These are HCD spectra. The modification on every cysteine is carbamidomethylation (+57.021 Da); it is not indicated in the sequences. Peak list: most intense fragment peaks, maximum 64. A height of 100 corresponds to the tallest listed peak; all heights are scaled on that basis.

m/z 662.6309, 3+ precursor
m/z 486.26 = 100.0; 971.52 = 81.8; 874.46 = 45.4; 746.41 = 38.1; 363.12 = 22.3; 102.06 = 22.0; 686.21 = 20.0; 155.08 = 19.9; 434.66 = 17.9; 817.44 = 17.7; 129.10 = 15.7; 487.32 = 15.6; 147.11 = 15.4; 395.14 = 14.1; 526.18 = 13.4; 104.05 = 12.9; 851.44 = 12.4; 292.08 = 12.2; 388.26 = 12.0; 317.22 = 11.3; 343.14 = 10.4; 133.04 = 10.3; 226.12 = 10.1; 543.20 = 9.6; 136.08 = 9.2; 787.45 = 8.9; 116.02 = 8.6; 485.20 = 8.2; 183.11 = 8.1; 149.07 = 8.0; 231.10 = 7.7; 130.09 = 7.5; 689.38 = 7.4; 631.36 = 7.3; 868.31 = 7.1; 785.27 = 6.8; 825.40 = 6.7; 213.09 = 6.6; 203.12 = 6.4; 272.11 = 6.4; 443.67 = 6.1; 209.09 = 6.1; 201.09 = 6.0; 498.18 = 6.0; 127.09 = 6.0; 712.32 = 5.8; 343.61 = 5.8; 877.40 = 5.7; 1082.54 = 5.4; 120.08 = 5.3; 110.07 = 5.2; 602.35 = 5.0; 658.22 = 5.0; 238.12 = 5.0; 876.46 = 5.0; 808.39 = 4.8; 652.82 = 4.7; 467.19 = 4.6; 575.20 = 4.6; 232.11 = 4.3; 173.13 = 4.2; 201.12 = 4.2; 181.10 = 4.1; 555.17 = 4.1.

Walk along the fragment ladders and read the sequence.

The neutral mass is 1984.871 Da for the 3+ precursor at m/z 662.6309.

y fragments, read from the C-terminus, starting with one water and one proton (19.018):
y1 147.11: +128.09 = K
y3 317.22: +170.11 = tentatively A + V, or G + L/I, order unknown
y4 388.26: +71.04 = A
y5 487.32: +99.06 = V
y6 602.35: +115.03 = D
y7 689.38: +87.03 = S
y8 746.41: +57.03 = G
y9 817.44: +71.03 = A
y10 874.46: +57.02 = G
y11 971.52: +97.06 = P
Interval from the last y ion to the full peptide (MH+): 1014.36 = a gap of unknown composition

Start at 1.007 (a proton) and follow the b series from the N-terminus:
b2 292.08: +291.07 = tentatively C(+57.02) + M, order unknown
b3 363.12: +71.04 = A
b4 526.18: +163.06 = Y
b5 686.21: +160.03 = C(+57.02)

Joining the ladders at b 686.21 and y 971.52: 329.16 = a gap of unknown composition

These singly charged ions give only part of the sequence: (291.07 Da)AYC(329.16 Da)PGAGSDVA(170.11 Da)K.

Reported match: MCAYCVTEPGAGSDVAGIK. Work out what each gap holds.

291.07 = MC(+57.02) (calculated 291.071)
329.16 = VTE (calculated 329.159)
170.11 = GI (calculated 170.106)
The whole peptide comes to 1984.869 Da, against 1984.871 measured.

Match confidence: 0.99
Annotated peaks:
  102.06 immonium E
  104.05 immonium M
  127.09 int(PG-CO)
  129.10 y1-H2O+
  130.09 y1-NH3+
  133.04 immonium C(cam)
  136.08 immonium Y
  147.11 y1+
  155.08 int(PG)
  173.13 int(VT-CO)
  183.11 int(VT-H2O)
  201.12 int(VT)
  213.09 int(TE-H2O)
  226.12 int(PGA)
  231.10 int(TE)
  292.08 b2+
  317.22 y3+
  363.12 b3+
  388.26 y4+
  395.14 int(CAY)
  485.20 int(PGAGSD)
  486.26 y11++
  487.32 y5+
  498.18 a4+
  526.18 b4+
  555.17 int(CAYC)
  602.35 y6+
  658.22 a5+
  686.21 b5+
  689.38 y7+
  746.41 y8+
  817.44 y9+
  874.46 y10+
  971.52 y11+